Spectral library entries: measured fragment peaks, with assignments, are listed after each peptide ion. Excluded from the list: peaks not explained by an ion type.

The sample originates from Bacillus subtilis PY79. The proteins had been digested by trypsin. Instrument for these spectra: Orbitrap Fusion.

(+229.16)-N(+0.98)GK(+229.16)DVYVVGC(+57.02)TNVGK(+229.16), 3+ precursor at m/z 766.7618
1136.635	100.0% = b6
874.507	78.7% = b4
230.170	69.9% = intact tag
1235.702	51.7% = b7
345.198	46.2% = b1
1108.640	45.7% = a6
433.298	43.7% = y2
376.276	39.9% = y1
964.511	34.1% = y7
1207.712	26.5% = a7
1334.777	21.2% = b8
487.291	18.1% = b5^2
532.367	18.1% = y3
1063.578	17.4% = y8
646.410	14.4% = y4
747.458	13.8% = y5
1391.798	13.7% = b9
Assignment confidence: 0.99

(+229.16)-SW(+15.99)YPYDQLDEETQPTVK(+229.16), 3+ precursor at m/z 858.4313
673.448	100.0% = y4
230.171	75.8% = intact tag
376.277	68.2% = y1
682.343	62.4% = b3
1057.487	39.1% = b6
519.279	29.5% = b2
654.348	27.5% = a3
475.346	27.2% = y2
576.394	23.0% = y3
317.203	22.1% = b1
1185.547	18.8% = b7
376.152	15.8% = PYD internal
942.460	12.6% = b5
664.333	8.3% = b3-H2O
784.480	8.1% = y5-NH3
504.211	8.0% = PYDQ internal
902.553	7.7% = y6
Assignment confidence: 0.90